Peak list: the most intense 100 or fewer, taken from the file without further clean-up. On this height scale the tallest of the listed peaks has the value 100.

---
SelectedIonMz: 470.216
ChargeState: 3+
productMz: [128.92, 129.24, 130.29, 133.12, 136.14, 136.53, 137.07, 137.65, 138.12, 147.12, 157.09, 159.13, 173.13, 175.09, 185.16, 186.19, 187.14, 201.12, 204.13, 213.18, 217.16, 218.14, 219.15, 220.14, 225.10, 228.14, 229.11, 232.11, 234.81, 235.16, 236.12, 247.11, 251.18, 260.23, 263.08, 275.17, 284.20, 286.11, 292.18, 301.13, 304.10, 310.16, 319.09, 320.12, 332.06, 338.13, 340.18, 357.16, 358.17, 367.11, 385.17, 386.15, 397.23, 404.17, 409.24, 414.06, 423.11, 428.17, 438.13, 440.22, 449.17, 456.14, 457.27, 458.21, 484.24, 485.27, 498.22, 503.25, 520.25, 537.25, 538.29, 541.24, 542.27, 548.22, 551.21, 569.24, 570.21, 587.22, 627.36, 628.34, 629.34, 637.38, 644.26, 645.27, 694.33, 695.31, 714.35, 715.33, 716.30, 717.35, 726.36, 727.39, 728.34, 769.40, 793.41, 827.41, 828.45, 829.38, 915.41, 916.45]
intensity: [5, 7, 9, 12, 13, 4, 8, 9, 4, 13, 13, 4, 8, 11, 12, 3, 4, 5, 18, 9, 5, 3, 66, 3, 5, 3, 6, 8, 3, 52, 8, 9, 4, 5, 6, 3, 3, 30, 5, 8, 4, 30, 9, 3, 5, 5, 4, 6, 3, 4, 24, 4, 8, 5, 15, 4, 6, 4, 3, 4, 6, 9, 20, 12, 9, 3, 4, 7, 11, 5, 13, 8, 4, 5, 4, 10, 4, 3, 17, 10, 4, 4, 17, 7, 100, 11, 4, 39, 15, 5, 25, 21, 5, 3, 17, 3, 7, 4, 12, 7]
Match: DFC(+57.02)ASIAC(+57.02)SHLK 99%
Theoretical neutral mass: 1407.6275 Da
Matched intensity: 31%
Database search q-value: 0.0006
Source protein: Chromosome segregation ATPase-like protein (Tery_1496, Q115P1)
Organism: Trichodesmium erythraeum
Neutral mass: 1407.626 Da
Assigned peaks: y1 at 147.12 | a2 at 235.16 | y2 at 260.23 | b2 at 263.08 | y3 at 397.23 | b3 at 423.11 | y4 at 484.24 | y4 isotope at 485.27 | y5 at 644.26 | y5 isotope at 645.27 | b6 at 694.33 | b6 isotope at 695.31 | y6 at 715.33 | y6 isotope at 716.30 | y7 at 828.45 | y7 isotope at 829.38 | y8 at 915.41 | y8 isotope at 916.45

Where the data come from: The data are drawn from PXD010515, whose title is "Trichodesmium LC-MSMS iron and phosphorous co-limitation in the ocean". In terms of species, the sample is from Trichodesmium erythraeum IMS101. Conditions of this sample: strain: IMS101. The digesting enzyme was trypsin. Acquisition instrument: Orbitrap Fusion. The fragment scans are low resolution (about ±0.5 m/z).